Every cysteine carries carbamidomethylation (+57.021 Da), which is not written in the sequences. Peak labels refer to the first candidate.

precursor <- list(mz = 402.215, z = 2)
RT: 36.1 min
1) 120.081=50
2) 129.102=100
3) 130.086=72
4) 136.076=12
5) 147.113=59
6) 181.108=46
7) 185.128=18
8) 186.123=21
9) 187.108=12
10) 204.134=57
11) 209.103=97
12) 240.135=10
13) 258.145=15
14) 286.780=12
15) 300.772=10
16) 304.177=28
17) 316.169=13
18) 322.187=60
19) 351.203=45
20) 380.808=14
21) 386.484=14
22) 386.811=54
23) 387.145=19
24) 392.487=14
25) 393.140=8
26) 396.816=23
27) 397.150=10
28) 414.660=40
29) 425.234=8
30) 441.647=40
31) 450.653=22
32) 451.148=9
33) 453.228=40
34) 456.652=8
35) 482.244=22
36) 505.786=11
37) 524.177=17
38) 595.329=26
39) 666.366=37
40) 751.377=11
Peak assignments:
  147.113 y(1) +K
  204.134 y(2) +G
  351.203 y(3) +F
  482.244 y(4) +M
  595.329 y(5) +I
  666.366 y(6) +A
  209.103 b(2) +HA
  322.187 b(3) +I
  453.228 b(4) +M
  129.102 y(1)-H2O
  130.086 y(1)-NH3
  186.123 y(2)-H2O
  187.108 y(2)-NH3
  304.177 b(3)-H2O
  181.108 a(2)
  425.234 a(4)
  185.128 int. AI
  316.169 int. AIM
  120.081 Imm-F
Potential peptides:
1. HAIMFGK, probability 99%
Calculated monoisotopic mass: 802.4160 Da
Measured neutral mass: 802.415 Da
Order not shown by the fragments: none

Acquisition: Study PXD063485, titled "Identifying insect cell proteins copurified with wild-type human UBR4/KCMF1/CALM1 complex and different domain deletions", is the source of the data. Origin (species): Trichoplusia ni. Experimental condition: strain: High Five cells; material: purified recombinant human UBR4/KCMF1/CALM1 complex with copurified insect proteins; extract: HisTrap affinity and size-exclusion purification. Digestion was done with trypsin. MS/MS on Orbitrap Exploris 480, fragmentation by HCD.